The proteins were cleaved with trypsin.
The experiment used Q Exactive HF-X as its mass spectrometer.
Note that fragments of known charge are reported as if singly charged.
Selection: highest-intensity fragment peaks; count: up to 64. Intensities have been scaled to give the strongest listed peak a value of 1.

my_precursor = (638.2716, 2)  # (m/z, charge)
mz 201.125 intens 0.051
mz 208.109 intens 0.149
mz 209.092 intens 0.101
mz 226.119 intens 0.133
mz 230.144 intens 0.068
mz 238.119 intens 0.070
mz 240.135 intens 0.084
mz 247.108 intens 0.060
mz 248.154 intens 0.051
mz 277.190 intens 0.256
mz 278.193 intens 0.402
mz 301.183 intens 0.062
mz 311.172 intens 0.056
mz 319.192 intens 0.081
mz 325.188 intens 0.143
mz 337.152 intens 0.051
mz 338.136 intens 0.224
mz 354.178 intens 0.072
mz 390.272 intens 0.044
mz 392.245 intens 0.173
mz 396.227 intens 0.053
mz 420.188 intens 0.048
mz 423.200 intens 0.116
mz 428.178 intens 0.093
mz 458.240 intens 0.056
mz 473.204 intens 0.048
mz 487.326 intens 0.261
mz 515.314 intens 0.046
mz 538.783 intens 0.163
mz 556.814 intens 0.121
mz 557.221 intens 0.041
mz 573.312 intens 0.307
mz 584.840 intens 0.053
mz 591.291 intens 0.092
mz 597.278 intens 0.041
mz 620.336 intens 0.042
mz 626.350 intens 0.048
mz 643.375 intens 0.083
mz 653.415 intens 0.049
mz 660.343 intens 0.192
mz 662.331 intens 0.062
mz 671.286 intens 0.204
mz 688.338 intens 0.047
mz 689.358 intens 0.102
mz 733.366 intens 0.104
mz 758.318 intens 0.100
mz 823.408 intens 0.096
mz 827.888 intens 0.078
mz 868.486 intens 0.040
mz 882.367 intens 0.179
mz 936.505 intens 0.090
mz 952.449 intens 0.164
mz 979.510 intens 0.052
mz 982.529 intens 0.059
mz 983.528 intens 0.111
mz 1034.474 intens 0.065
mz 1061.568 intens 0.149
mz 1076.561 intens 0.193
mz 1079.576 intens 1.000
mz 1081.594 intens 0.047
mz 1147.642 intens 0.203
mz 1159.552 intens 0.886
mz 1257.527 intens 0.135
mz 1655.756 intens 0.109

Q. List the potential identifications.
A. {"QPEYSPES[Phospho]PR[Label:13C(6)]": "near certain, 99%"}

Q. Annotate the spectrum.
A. 208.109 b2-H2O; 209.092 b2-NH3; 226.119 b2; 278.193 y2; 337.152 b3-H2O; 338.136 b3-NH3; 573.312 y5-H3PO4; 660.343 y6-H3PO4; 671.286 y5; 758.318 y6; 823.408 y7-H3PO4; 952.449 y8-H3PO4